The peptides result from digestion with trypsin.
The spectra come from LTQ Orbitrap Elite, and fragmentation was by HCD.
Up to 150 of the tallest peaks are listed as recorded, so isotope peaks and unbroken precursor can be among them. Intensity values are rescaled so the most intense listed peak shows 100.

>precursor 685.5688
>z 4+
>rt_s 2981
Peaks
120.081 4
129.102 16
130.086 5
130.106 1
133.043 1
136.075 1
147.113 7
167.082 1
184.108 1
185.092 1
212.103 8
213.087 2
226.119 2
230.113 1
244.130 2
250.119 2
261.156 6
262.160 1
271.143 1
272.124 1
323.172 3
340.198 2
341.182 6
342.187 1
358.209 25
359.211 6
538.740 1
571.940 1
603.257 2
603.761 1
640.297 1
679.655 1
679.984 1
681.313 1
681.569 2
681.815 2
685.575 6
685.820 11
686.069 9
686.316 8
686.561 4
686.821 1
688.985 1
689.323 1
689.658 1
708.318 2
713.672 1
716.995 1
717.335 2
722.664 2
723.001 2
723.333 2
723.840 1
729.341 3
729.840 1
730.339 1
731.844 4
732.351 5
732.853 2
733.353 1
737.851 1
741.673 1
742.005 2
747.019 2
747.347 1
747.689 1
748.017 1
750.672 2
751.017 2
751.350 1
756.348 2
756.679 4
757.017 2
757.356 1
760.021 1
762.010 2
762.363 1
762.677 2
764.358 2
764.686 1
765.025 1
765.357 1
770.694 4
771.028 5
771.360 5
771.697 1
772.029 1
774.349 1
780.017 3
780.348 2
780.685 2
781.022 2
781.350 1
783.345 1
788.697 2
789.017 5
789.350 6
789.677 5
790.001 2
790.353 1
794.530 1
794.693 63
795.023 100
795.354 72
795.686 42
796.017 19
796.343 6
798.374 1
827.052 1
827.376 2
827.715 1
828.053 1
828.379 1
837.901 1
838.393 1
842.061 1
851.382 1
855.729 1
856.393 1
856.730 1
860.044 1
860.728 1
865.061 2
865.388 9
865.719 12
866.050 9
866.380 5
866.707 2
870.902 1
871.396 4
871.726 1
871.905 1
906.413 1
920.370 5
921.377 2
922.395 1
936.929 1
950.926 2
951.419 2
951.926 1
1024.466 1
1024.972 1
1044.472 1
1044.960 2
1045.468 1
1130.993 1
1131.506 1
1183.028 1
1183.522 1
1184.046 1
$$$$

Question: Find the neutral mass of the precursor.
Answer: M = (m/z − 1.00728) × 4 = 2738.246 Da.

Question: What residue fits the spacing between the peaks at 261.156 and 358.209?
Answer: Difference 97.053, in line with proline (P) (residue mass 97.053).

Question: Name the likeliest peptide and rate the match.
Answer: NYC(cam)RNPDRELRPWC(cam)FTTDPNK (prob. 0.99)

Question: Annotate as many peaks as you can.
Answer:
147.113,y1
261.156,y2
358.209,y3
920.370,b7
538.740,b8^2
603.257,b9^2
737.851,b11^2
688.985,b15^3
722.664,b16^3
756.348,b17^3
794.693,b18^3
827.052,b19^3
865.061,b20^3
129.102,y1-18
130.086,y1-17
244.130,y2-17
340.198,y3-18
341.182,y3-17
729.341,b11-17^2
870.902,b13-17^2
950.926,b14-17^2
1024.466,b15-17^2
1183.028,b18-17^2
250.119,a2
681.313,precursor-17^4
184.108,int(NP-28)
185.092,int(PD-28)
212.103,int(NP)
213.087,int(PD)
120.081,Imm-F
133.043,Imm-C(cam)
136.075,Imm-Y
130.106,y1-18+i
262.160,y2+i
342.187,y3-17+i
359.211,y3+i
603.761,b9^2+i
681.569,precursor-17^4+i
681.815,precursor-17^4+2i
689.323,b15^3+i
689.658,b15^3+2i
723.001,b16^3+i
723.333,b16^3+2i
729.840,b11-17^2+i
730.339,b11-17^2+2i
756.679,b17^3+i
757.017,b17^3+2i
757.356,b17^3+3i
795.023,b18^3+i
795.354,b18^3+2i
795.686,b18^3+3i
921.377,b7+i
951.419,b14-17^2+i
951.926,b14-17^2+2i
1024.972,b15-17^2+i
1183.522,b18-17^2+i

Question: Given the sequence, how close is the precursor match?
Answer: From the calculated m/z, 685.5683, an error of +0.7 ppm follows.

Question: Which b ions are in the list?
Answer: b7, b8, b9, b11, b15, b16, b17, b18, b19 and b20.